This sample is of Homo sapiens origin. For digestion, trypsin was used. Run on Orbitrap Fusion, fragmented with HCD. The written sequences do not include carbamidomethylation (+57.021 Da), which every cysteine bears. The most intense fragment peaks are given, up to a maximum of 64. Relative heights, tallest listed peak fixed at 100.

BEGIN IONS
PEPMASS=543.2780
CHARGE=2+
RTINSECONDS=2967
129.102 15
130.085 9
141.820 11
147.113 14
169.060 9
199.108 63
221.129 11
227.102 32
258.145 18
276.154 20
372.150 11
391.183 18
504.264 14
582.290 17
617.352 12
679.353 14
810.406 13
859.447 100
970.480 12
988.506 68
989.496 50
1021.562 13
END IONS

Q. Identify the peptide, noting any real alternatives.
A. PEGGQLLDEK [99%]

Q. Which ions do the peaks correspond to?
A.
129.102	y1-H2O
130.085	y1-NH3
147.113	y1
199.108	a2
227.102	b2
258.145	y2-H2O
276.154	y2
372.150	EGGQ internal
391.183	y3
504.264	y4
582.290	b6
617.352	y5
810.406	b8
859.447	y8
970.480	y9-H2O
988.506	y9

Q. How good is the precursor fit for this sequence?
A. The expected m/z is 543.2773, making the error +1.3 ppm.